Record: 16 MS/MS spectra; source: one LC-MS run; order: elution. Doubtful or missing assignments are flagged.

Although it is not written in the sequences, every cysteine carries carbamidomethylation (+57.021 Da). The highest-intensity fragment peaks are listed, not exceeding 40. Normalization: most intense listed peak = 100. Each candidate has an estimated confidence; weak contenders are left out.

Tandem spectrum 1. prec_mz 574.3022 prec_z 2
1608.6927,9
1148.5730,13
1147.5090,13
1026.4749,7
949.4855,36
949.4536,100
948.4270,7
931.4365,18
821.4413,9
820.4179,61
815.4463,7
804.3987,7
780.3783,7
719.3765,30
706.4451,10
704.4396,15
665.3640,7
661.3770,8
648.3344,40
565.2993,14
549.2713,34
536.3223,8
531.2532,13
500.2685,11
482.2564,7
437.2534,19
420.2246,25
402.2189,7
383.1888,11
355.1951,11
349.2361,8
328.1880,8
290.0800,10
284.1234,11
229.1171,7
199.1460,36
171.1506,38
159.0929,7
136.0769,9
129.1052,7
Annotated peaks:
171.1506  a2
199.1460  b2
229.1171  int VE
290.0800  int EC
328.1880  b3
402.2189  y3-H2O
420.2246  y3
531.2532  y4-H2O
549.2713  y4
565.2993  precursor-H2O++
820.4179  y7
949.4536  y8
Suggested sequence: VVESALECLK, 60%
Measured neutral mass: 1146.590 Da

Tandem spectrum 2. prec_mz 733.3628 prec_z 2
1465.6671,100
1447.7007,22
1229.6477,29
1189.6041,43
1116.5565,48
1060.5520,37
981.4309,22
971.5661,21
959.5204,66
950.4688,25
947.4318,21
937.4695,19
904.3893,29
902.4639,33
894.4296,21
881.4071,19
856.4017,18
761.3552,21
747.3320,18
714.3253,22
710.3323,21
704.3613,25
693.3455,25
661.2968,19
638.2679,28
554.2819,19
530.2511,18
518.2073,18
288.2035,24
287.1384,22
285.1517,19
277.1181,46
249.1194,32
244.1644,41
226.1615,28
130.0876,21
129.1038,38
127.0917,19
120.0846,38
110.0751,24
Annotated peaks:
129.1038  y1-H2O
130.0876  y1-NH3
244.1644  y2
249.1194  a2
277.1181  b2
959.5204  y9
1060.5520  y10
1189.6041  y11
Suggested sequence: FEETSSNQVSLPK, 80%
Measured neutral mass: 1464.711 Da

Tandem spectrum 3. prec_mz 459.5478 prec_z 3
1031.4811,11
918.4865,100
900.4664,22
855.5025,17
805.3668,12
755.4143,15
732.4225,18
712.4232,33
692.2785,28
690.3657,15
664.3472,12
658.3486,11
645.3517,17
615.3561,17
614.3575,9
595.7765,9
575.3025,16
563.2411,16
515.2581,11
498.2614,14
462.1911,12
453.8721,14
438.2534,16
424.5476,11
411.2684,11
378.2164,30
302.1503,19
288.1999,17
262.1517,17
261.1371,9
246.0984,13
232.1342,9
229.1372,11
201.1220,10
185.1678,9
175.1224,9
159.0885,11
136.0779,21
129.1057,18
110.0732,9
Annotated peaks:
110.0732  immonium H
159.0885  a1
175.1224  y1
262.1517  y2
453.8721  precursor-NH3+++
595.7765  y10++
805.3668  y7
Suggested sequence: WFTHEGEIDSR, 65%
Measured neutral mass: 1375.622 Da

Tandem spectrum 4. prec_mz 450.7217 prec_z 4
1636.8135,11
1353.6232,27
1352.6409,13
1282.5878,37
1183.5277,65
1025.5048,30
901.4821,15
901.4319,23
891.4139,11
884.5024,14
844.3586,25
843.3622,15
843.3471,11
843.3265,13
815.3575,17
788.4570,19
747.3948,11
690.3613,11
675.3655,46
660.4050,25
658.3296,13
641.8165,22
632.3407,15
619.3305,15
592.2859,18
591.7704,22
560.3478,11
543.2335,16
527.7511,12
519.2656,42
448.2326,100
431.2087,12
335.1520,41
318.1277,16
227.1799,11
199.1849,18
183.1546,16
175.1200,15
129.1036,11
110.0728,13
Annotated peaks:
110.0728  immonium H
175.1200  y1
318.1277  y2-NH3
335.1520  y2
431.2087  y3-NH3
448.2326  y3
519.2656  y4
543.2335  b5
591.7704  b10++
747.3948  y6
815.3575  a7
843.3471  b7
1352.6409  b12
1636.8135  y14
Suggested sequence: YGAHNYHPIEVALCR, 99%
Calculated mass: 1798.8573 Da | Intensity explained: 39% | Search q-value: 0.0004 | Measured neutral mass: 1798.858 Da | Residues whose order the peaks leave open: G2-N5, Y6-H7, P8-I9

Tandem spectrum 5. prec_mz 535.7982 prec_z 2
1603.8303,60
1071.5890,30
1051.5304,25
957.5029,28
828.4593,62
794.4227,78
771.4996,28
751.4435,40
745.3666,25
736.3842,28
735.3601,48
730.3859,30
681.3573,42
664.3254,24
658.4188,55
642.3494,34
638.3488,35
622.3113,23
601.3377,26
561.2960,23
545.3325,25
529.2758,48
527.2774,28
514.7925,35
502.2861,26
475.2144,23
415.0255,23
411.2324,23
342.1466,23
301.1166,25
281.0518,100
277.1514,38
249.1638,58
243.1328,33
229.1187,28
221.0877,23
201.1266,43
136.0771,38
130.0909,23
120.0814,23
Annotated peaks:
243.1328  b2
527.2774  precursor-NH3++
529.2758  y5
642.3494  y6
828.4593  y8
957.5029  y9
Suggested sequence: LEVSIAPDAR, 60%
Measured neutral mass: 1069.582 Da

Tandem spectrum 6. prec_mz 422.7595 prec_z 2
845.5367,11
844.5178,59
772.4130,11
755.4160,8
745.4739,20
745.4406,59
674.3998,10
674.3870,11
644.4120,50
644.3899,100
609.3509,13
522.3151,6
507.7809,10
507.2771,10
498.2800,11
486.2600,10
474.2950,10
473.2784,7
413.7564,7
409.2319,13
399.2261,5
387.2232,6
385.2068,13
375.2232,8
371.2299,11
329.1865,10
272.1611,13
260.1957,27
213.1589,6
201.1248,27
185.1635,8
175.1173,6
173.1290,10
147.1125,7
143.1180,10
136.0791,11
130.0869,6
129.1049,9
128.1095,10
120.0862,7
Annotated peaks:
130.0869  y1-NH3
147.1125  y1
173.1290  a2
201.1248  b2
260.1957  y2
272.1611  b3
385.2068  int ADVV
413.7564  precursor-H2O++
486.2600  b5
644.3899  y6
844.5178  precursor
Suggested sequence: LSADVVLK, 50%
Measured neutral mass: 843.504 Da

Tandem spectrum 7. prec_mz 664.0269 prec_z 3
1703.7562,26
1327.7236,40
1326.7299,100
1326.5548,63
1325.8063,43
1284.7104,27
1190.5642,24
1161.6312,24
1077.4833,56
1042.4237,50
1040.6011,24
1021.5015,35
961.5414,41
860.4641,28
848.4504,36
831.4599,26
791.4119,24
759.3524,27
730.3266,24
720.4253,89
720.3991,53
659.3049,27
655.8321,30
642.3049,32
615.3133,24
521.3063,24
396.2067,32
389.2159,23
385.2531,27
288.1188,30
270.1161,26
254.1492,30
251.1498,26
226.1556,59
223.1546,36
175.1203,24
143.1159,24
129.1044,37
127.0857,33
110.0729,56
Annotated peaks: no assignments
Suggested sequence: unknown
Measured neutral mass: 1989.059 Da

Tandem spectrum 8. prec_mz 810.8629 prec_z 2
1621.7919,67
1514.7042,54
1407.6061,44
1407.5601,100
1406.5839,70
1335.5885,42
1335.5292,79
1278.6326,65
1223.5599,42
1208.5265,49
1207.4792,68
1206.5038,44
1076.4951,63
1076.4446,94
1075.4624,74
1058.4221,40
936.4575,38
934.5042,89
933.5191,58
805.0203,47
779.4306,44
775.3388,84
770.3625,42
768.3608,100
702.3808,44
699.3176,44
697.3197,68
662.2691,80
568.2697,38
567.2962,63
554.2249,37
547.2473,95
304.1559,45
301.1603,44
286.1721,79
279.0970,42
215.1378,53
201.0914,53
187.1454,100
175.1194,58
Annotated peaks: no assignments
Suggested sequence: no confident match
Measured neutral mass: 1619.711 Da

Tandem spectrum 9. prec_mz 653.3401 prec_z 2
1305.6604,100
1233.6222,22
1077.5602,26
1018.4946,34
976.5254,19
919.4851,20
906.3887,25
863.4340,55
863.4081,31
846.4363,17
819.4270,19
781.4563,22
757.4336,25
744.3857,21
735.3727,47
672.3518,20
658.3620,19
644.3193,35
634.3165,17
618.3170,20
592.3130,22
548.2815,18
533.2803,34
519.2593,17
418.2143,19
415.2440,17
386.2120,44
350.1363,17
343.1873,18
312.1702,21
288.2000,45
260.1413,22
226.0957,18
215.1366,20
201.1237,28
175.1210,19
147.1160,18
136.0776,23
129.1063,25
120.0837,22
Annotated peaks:
175.1210  y1
201.1237  a2
386.2120  y3
533.2803  y4
672.3518  b6
735.3727  y6
863.4340  y7
976.5254  y8
1077.5602  y9
Suggested sequence: EVTLQTTFPNR, 98%
Calculated mass: 1304.6725 Da | Intensity explained: 27% | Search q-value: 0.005 | Measured neutral mass: 1304.666 Da | Residues whose order the peaks leave open: E1-V2, P9-N10

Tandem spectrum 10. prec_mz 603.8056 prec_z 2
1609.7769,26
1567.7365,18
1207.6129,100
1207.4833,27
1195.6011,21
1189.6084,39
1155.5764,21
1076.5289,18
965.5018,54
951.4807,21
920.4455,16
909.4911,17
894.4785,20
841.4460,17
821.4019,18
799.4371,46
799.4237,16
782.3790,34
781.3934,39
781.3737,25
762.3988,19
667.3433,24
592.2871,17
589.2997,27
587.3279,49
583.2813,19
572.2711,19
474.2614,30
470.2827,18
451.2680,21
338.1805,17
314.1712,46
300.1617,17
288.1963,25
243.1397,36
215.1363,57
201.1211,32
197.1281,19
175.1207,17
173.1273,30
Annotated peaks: no assignments
Suggested sequence: unidentified
Measured neutral mass: 1205.597 Da

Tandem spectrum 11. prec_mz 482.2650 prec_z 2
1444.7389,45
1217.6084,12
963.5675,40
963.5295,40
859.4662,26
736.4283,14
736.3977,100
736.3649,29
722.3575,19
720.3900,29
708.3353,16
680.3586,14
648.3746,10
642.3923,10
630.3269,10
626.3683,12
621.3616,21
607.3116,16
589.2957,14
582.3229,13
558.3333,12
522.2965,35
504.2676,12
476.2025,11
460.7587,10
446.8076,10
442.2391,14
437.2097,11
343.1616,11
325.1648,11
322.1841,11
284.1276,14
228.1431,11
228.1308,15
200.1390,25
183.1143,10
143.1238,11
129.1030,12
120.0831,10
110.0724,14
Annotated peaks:
120.0831  immonium F
200.1390  a2
228.1308  b2
343.1616  b3
522.2965  y4
589.2957  b5
621.3616  y5
736.3977  y6
Suggested sequence: NLDVFISR, 65%
Measured neutral mass: 962.515 Da

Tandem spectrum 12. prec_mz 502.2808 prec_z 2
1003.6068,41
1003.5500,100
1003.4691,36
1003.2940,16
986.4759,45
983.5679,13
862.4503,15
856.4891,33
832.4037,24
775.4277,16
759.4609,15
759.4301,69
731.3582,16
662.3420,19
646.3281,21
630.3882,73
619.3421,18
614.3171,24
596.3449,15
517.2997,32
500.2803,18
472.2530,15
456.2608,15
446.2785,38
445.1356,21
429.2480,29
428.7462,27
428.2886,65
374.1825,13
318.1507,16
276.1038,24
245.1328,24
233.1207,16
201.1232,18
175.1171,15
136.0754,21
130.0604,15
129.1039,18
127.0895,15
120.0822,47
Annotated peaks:
120.0822  immonium F
175.1171  y1
245.1328  b2
428.7462  y8++
429.2480  y4-NH3
446.2785  y4
500.2803  y5-NH3
517.2997  y5
630.3882  y6
759.4301  y7
856.4891  y8
1003.5500  precursor
Suggested sequence: FPELASALR, 95%
Calculated mass: 1002.5498 Da | Intensity explained: 46% | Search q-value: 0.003 | Measured neutral mass: 1002.547 Da | Residues whose order the peaks leave open: S6-L8

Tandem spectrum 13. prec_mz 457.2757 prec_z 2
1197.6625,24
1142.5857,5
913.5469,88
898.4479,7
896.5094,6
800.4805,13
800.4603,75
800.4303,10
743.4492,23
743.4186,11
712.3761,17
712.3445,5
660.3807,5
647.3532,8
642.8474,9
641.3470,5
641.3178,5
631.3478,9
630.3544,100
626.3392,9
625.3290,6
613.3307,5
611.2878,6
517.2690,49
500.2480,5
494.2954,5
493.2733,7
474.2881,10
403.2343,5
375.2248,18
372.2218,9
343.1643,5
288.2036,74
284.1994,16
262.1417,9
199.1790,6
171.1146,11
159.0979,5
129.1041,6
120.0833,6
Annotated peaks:
171.1146  b2
284.1994  b3
288.2036  y2
372.2218  y6++
403.2343  y3
494.2954  b5-NH3
500.2480  y4-NH3
517.2690  y4
613.3307  y5-NH3
626.3392  b6
630.3544  y5
743.4492  y6
800.4603  y7
913.5469  precursor
Suggested sequence: LGILNDLR, 95%
Calculated mass: 912.5393 Da | Intensity explained: 68% | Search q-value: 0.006 | Protein match: Ceramide-1-phosphate transfer protein (TcWFU_009589, A0ABR4QFH7) | Measured neutral mass: 912.537 Da | Residues whose order the peaks leave open: L7-R8

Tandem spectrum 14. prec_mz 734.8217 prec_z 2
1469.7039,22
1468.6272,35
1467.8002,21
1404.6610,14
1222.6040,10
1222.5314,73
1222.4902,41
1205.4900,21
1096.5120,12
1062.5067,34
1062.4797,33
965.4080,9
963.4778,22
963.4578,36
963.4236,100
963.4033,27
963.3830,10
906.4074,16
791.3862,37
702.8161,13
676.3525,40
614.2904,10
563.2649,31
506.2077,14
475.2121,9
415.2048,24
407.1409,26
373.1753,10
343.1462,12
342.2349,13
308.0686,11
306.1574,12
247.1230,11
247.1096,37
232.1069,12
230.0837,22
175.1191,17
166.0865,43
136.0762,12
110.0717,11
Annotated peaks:
175.1191  y1
247.1096  b2
306.1574  y2
407.1409  b3
475.2121  y3-NH3
506.2077  b4
563.2649  y4
676.3525  y5
702.8161  precursor-CH4SO++
791.3862  y6
906.4074  y7
963.4236  y8
1062.5067  y9
1205.4900  y10-NH3
1222.5314  y10
1468.6272  precursor
Suggested sequence: VM[Oxidation]CVGDDIAWMR, 99%
Calculated mass: 1467.6309 Da | Intensity explained: 54% | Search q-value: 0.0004 | Measured neutral mass: 1467.629 Da | Residues whose order the peaks leave open: V1-M2, A9-W10

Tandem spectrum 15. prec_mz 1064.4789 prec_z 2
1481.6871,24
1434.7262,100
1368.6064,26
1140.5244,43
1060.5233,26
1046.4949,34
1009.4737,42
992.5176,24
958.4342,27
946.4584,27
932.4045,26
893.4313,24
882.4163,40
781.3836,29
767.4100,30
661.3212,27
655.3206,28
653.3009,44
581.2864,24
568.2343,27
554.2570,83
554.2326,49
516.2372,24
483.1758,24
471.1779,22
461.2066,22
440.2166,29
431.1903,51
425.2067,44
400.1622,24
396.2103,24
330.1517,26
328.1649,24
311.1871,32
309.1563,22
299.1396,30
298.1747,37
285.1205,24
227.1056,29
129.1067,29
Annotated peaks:
299.1396  b3-H2O
425.2067  y3
431.1903  b4
1009.4737  y8
1140.5244  y9
1368.6064  y11
1481.6871  y12
Suggested sequence: TSQNSELNNMQDLVEDYK, 80%
Measured neutral mass: 2126.943 Da

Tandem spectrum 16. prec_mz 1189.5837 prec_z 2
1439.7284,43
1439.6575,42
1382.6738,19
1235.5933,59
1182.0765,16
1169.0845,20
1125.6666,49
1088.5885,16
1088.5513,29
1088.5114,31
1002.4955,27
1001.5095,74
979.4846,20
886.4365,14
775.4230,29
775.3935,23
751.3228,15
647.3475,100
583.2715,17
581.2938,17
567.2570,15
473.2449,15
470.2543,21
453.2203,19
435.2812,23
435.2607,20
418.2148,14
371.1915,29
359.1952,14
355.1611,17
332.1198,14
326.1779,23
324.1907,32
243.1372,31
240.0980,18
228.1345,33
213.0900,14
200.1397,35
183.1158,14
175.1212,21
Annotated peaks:
175.1212  y1
200.1397  a2
228.1345  b2
324.1907  b3-NH3
355.1611  int PEQ
371.1915  int LEQ
470.2543  b4
581.2938  b5-NH3
647.3475  y5
775.4230  y6
886.4365  y7-H2O
979.4846  b9-NH3
1001.5095  y8
1088.5513  y9
1235.5933  y10
1382.6738  y11
Suggested sequence: QVLEQLNNGFFSPEQPDLFR, 90%
Calculated mass: 2377.1703 Da | Intensity explained: 51% | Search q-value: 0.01 | Measured neutral mass: 2377.153 Da | Residues whose order the peaks leave open: Q1-V2, L3-E4, Q5-G9, P13-E14, P16-F19

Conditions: Organism: Taenia hydatigena. Peptides were generated by digestion with trypsin. Acquired on TripleTOF 5600.